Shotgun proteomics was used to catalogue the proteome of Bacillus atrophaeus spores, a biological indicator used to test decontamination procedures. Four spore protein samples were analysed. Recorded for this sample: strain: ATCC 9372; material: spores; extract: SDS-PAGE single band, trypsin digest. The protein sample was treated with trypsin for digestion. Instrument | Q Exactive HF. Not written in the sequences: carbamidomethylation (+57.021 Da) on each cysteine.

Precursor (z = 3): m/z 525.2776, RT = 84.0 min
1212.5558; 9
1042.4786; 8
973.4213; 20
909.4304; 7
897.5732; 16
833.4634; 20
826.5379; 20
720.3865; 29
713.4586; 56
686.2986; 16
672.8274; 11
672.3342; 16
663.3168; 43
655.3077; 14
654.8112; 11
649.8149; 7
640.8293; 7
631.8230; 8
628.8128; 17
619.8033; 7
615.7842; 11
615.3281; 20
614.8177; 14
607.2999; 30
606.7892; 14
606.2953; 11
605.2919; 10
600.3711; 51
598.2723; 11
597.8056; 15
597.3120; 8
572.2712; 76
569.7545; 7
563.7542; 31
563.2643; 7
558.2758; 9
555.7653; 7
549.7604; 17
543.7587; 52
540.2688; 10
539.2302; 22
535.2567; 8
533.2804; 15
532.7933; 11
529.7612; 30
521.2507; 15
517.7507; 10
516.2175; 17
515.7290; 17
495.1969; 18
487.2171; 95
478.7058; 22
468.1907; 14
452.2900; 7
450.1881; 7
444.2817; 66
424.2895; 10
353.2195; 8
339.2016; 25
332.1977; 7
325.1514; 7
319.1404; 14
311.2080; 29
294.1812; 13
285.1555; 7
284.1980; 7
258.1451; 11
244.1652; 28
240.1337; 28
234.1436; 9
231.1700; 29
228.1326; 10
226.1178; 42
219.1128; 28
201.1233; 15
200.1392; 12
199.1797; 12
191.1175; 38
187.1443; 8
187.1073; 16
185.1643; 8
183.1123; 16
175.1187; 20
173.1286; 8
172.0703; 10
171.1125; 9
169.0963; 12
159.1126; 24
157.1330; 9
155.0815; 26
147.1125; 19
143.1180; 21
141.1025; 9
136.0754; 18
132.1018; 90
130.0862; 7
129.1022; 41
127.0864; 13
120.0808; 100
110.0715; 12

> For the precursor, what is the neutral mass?
1572.811 Da, obtained as 3 × (m/z − 1.00728).

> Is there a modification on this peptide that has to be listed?
Yes. Present: oxidation on M1.

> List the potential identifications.
* M(+15.99)KHGGQFGNIGLSVI - 0.99

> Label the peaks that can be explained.
| m/z | ion |
|---|---|
| 110.0715 | immonium H |
| 120.0808 | immonium F |
| 132.1018 | y1 |
| 231.1700 | y2 |
| 240.1337 | internal-GLS-H2O |
| 258.1451 | internal-GLS |
| 284.1980 | internal-IGL |
| 285.1555 | internal-GNI |
| 319.1404 | internal-FGN |
| 478.7058 | b9-NH3^2+ |
| 487.2171 | b9^2+ |
| 535.2567 | b10-NH3^2+ |
| 543.7587 | b10^2+ |
| 563.2643 | b11-H2O^2+ |
| 563.7542 | b11-NH3^2+ |
| 572.2712 | b11^2+ |
| 619.8033 | b12-H2O^2+ |
| 628.8128 | b12^2+ |
| 640.8293 | y13-H2O^2+ |
| 655.3077 | b6 |
| 663.3168 | b13-H2O^2+ |
| 672.3342 | b13^2+ |
| 909.4304 | b9-CH4SO |
| 973.4213 | b9 |

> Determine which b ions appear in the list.
b6, b9, b10, b11, b12 and b13.

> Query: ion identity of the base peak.
The identity of the m/z 120.0808 peak is immonium F: the immonium ion of phenylalanine.

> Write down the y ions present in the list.
y1 and y2.

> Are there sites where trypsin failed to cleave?
missed=1; after K2.